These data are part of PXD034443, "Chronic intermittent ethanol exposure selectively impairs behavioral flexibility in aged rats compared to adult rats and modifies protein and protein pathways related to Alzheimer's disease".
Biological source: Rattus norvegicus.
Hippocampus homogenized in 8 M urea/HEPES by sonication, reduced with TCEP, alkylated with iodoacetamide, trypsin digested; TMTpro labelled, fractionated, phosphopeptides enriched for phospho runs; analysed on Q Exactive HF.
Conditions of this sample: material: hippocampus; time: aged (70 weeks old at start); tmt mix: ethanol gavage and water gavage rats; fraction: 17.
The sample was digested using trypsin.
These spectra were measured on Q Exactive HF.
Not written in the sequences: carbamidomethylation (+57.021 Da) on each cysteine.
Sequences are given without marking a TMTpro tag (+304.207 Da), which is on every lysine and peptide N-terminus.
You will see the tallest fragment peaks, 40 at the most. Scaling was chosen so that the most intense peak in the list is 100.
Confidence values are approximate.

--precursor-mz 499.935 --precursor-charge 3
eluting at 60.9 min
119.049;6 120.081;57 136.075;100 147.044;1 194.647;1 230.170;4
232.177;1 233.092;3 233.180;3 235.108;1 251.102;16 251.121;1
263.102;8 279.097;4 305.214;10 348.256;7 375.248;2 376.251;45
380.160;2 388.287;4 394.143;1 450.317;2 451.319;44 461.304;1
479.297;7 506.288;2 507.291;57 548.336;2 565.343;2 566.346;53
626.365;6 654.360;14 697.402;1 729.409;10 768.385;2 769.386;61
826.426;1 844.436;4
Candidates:
1. AMFDYDK 99%
PTMs: only the fixed ones
Theoretical neutral mass: 1496.7830 Da
Taxon: Rattus norvegicus
Observed mass: 1496.783 Da
Residues the ladder does not order: none
Ion assignments: 136.075 Imm-Y, 769.386 b4, 507.291 b2, 120.081 Imm-F, 566.346 y2, 376.251 b1, 451.319 y1, 251.102 DY-CO internal, 654.360 b3, 729.409 y3, 305.214 intact tag, 263.102 FD internal, 479.297 a2, 348.256 a1, 626.365 a3, 279.097 DY internal, 844.436 y4, 548.336 y2-H2O, 235.108 FD-CO internal, 826.426 y4-H2O, 394.143 MFD internal